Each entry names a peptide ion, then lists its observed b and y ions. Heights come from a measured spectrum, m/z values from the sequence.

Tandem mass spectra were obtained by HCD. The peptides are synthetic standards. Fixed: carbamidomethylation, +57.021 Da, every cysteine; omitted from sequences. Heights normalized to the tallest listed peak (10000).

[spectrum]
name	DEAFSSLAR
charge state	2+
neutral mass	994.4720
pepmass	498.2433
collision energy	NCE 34
|| m/z || relative abundance || Annotation ||
|| 175.119 || 1200 || y1 ||
|| 245.077 || 10000 || b2 ||
|| 246.156 || 500 || y2 ||
|| 316.114 || 2900 || b3 ||
|| 340.690 || 100 || y6^2 ||
|| 359.240 || 400 || y3 ||
|| 446.272 || 1400 || y4 ||
|| 533.304 || 5200 || y5 ||
|| 680.373 || 3701 || y6 ||
|| 751.410 || 3799 || y7 ||

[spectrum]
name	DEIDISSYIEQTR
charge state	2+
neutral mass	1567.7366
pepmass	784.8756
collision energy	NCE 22
|| m/z || relative abundance || Annotation ||
|| 175.119 || 500 || y1 ||
|| 245.077 || 4900 || b2 ||
|| 276.167 || 1000 || y2 ||
|| 358.161 || 2400 || b3 ||
|| 404.225 || 1100 || y3 ||
|| 473.188 || 7300 || b4 ||
|| 533.268 || 2800 || y4 ||
|| 548.785 || 200 || y9^2 ||
|| 586.272 || 3899 || b5 ||
|| 646.352 || 2400 || y5 ||
|| 662.841 || 1801 || y11^2 ||
|| 673.304 || 1300 || b6 ||
|| 760.336 || 200 || b7 ||
|| 809.415 || 2000 || y6 ||
|| 896.447 || 3401 || y7 ||
|| 923.399 || 600 || b8 ||
|| 983.479 || 10000 || y8 ||
|| 1036.483 || 500 || b9 ||
|| 1096.563 || 1500 || y9 ||
|| 1165.526 || 200 || b10 ||
|| 1211.590 || 2800 || y10 ||
|| 1324.674 || 300 || y11 ||

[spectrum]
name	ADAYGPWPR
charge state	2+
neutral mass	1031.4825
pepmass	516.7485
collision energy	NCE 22
|| m/z || relative abundance || Annotation ||
|| 175.119 || 200 || y1 ||
|| 187.071 || 1600 || b2 ||
|| 258.108 || 3201 || b3 ||
|| 272.172 || 1300 || y2 ||
|| 278.156 || 300 || y4^2 ||
|| 306.666 || 500 || y5^2 ||
|| 388.198 || 1000 || y6^2 ||
|| 421.172 || 900 || b4 ||
|| 423.716 || 1100 || y7^2 ||
|| 458.251 || 200 || y3 ||
|| 478.193 || 900 || b5 ||
|| 481.230 || 200 || y8^2 ||
|| 555.304 || 3899 || y4 ||
|| 612.325 || 10000 || y5 ||
|| 761.325 || 400 || b7 ||
|| 775.389 || 3601 || y6 ||
|| 846.426 || 2200 || y7 ||
|| 961.453 || 300 || y8 ||

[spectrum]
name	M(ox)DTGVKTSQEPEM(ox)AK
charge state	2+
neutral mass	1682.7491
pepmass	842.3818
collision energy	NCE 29
|| m/z || relative abundance || Annotation ||
|| 147.113 || 1200 || y1 ||
|| 218.150 || 2100 || y2 ||
|| 263.070 || 3000 || b2 ||
|| 364.117 || 1200 || b3 ||
|| 365.185 || 2300 || y3 ||
|| 421.139 || 1899 || b4 ||
|| 494.228 || 400 || y4 ||
|| 520.207 || 3101 || b5 ||
|| 582.782 || 1899 || y10^2 ||
|| 591.281 || 9102 || y5 ||
|| 595.772 || 200 || b11^2 ||
|| 632.316 || 400 || y11^2 ||
|| 648.302 || 500 || b6 ||
|| 660.293 || 800 || b12^2 ||
|| 660.827 || 900 || y12^2 ||
|| 711.351 || 10000 || y13^2 ||
|| 720.323 || 1100 || y6 ||
|| 733.811 || 500 || b13^2 ||
|| 749.350 || 1400 || b7 ||
|| 768.864 || 800 || y14^2 ||
|| 836.382 || 500 || b8 ||
|| 848.382 || 600 || y7 ||
|| 935.414 || 3301 || y8 ||
|| 964.440 || 900 || b9 ||
|| 1036.462 || 5200 || y9 ||
|| 1093.483 || 4299 || b10 ||
|| 1164.557 || 4800 || y10 ||
|| 1263.625 || 500 || y11 ||
|| 1319.578 || 800 || b12 ||
|| 1320.646 || 1400 || y12 ||
|| 1421.694 || 200 || y13 ||
|| 1466.614 || 200 || b13 ||
|| 1537.651 || 200 || b14 ||

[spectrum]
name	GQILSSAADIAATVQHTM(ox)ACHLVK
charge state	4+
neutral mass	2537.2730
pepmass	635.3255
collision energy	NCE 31
|| m/z || relative abundance || Annotation ||
|| 147.113 || 1899 || y1 ||
|| 186.087 || 10000 || b2 ||
|| 243.135 || 800 || y6^3 ||
|| 246.181 || 700 || y2 ||
|| 299.171 || 4299 || b3 ||
|| 359.265 || 500 || y3 ||
|| 412.255 || 900 || b4 ||
|| 496.324 || 400 || y4 ||
|| 499.287 || 500 || b5 ||
|| 556.771 || 900 || y9^2 ||
|| 620.800 || 800 || y10^2 ||
|| 627.982 || 600 || y17^3 ||
|| 657.357 || 1000 || b7 ||
|| 670.334 || 1500 || y11^2 ||
|| 680.672 || 300 || y19^3 ||
|| 720.858 || 3301 || y12^2 ||
|| 728.394 || 900 || b8 ||
|| 747.377 || 1500 || y21^3 ||
|| 756.377 || 6201 || y13^2 ||
|| 791.895 || 8301 || y14^2 ||
|| 843.421 || 1899 || b9 ||
|| 848.437 || 1801 || y15^2 ||
|| 905.951 || 2300 || y16^2 ||
|| 906.451 || 2100 || b18^2 ||
|| 941.469 || 2200 || y17^2 ||
|| 941.970 || 1100 || b19^2 ||
|| 975.475 || 1200 || y8 ||
|| 976.988 || 600 || y18^2 ||
|| 1020.504 || 600 || y19^2 ||
|| 1064.020 || 1801 || y20^2 ||
|| 1112.534 || 1000 || y9 ||
|| 1240.593 || 600 || y10 ||

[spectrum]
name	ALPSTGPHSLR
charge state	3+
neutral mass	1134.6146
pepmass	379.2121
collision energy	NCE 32
|| m/z || relative abundance || Annotation ||
|| 175.119 || 3601 || y1 ||
|| 185.128 || 3501 || b2 ||
|| 256.651 || 2800 || y4^2 ||
|| 288.203 || 1300 || y2 ||
|| 305.177 || 5801 || y5^2 ||
|| 333.688 || 7900 || y6^2 ||
|| 375.235 || 6602 || y3 ||
|| 384.212 || 6001 || y7^2 ||
|| 427.728 || 10000 || y8^2 ||
|| 476.254 || 2600 || y9^2 ||
|| 512.294 || 4199 || y4 ||
|| 609.347 || 5898 || y5 ||
|| 666.368 || 8999 || y6 ||
|| 767.416 || 5898 || y7 ||
|| 854.448 || 8701 || y8 ||

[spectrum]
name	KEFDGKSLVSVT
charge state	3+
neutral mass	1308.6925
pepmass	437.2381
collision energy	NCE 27
|| m/z || relative abundance || Annotation ||
|| 120.066 || 10000 || y1 ||
|| 219.134 || 600 || y2 ||
|| 258.145 || 200 || b2 ||
|| 396.698 || 100 || b7^2 ||
|| 405.213 || 500 || b3 ||
|| 453.240 || 700 || b8^2 ||
|| 502.774 || 1100 || b9^2 ||
|| 520.240 || 1300 || b4 ||
|| 546.290 || 1801 || b10^2 ||
|| 577.262 || 400 || b5 ||
|| 595.824 || 700 || b11^2 ||
|| 705.357 || 800 || b6 ||
|| 792.389 || 500 || b7 ||
|| 905.473 || 500 || b8 ||
|| 1004.541 || 500 || b9 ||
|| 1091.573 || 500 || b10 ||

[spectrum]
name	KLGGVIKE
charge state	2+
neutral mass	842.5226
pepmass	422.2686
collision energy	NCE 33
|| m/z || relative abundance || Annotation ||
|| 148.060 || 4399 || y1 ||
|| 242.186 || 5200 || b2 ||
|| 276.155 || 10000 || y2 ||
|| 299.208 || 6401 || b3 ||
|| 358.221 || 800 || y7^2 ||
|| 389.239 || 2800 || y3 ||
|| 455.298 || 5200 || b5 ||
|| 545.329 || 400 || y5 ||
|| 568.382 || 3999 || b6 ||
|| 602.351 || 5601 || y6 ||
|| 696.477 || 800 || b7 ||
|| 715.435 || 5200 || y7 ||

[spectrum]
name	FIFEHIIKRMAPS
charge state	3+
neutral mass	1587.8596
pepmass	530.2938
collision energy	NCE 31
|| m/z || relative abundance || Annotation ||
|| 106.050 || 100 || y1 ||
|| 203.103 || 1400 || y2 ||
|| 261.160 || 900 || b2 ||
|| 458.276 || 100 || y8^2 ||
|| 526.805 || 2100 || y9^2 ||
|| 561.281 || 300 || y5 ||
|| 591.327 || 800 || y10^2 ||
|| 664.861 || 10000 || y11^2 ||
|| 689.376 || 600 || y6 ||
|| 693.889 || 200 || b11^2 ||
|| 721.403 || 1899 || y12^2 ||
|| 802.460 || 1100 || y7 ||
|| 915.544 || 600 || y8 ||